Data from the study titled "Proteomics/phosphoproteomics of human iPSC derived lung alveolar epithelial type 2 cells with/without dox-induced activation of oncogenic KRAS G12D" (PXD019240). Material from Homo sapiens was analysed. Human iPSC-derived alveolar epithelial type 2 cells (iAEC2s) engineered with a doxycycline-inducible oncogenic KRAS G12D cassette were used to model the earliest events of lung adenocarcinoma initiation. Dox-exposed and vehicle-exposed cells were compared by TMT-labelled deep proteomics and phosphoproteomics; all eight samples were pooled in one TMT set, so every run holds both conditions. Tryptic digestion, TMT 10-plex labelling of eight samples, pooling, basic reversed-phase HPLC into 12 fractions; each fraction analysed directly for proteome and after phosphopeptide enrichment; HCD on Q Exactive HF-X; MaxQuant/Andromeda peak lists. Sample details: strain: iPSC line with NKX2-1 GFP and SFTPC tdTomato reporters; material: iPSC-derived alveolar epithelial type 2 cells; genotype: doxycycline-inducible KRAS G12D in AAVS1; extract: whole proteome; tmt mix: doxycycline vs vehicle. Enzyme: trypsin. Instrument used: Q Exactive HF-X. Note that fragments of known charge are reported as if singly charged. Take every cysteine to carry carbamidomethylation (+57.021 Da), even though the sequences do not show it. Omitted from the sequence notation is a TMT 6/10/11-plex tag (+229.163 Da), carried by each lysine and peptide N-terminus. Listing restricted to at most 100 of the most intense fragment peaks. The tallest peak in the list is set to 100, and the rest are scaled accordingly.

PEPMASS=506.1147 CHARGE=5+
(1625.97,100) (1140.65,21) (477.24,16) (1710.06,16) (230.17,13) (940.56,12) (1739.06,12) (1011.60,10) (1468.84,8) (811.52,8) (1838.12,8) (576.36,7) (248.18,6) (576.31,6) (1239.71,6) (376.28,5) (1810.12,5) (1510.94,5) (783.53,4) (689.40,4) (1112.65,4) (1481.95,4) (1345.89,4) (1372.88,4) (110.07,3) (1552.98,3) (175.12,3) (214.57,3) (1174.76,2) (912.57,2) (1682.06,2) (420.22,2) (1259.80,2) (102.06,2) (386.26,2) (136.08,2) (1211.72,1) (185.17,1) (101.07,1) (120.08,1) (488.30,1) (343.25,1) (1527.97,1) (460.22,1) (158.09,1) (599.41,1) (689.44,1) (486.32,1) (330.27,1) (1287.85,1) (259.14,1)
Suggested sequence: KSHEAEVLKQLAEK
Chance of being right: 0.99
Chemical formula: C102[13C]16H200N24[15N]4O31; Calculated monoisotopic mass: 2525.5352 Da; Error: +0.7 ppm; Share of listed intensity explained: 41%; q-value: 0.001; From protein: Stathmin (STMN1, P16949); Protein's organism: Homo sapiens; Neutral mass: 2525.537 Da; Residues whose order the peaks leave open: K1-H3, A12-E13
Marked peaks:
| m/z | ion |
|---|---|
| 376.28 | y1 |
| 576.36 | y3 |
| 689.44 | y4 |
| 1174.76 | y6 |
| 1287.85 | y7 |
| 811.52 | b3 |
| 940.56 | b4 |
| 1011.60 | b5 |
| 1140.65 | b6 |
| 1239.71 | b7 |
| 1710.06 | b9 |
| 1838.12 | b10 |
| 488.30 | y2-NH3 |
| 783.53 | a3 |
| 912.57 | a4 |
| 1112.65 | a6 |
| 1211.72 | a7 |
| 1682.06 | a9 |
| 1810.12 | a10 |
| 599.41 | internal-LKQ |
| 101.07 | imm. Q |
| 102.06 | imm. E |
| 110.07 | imm. H |
| 230.17 | tag ion |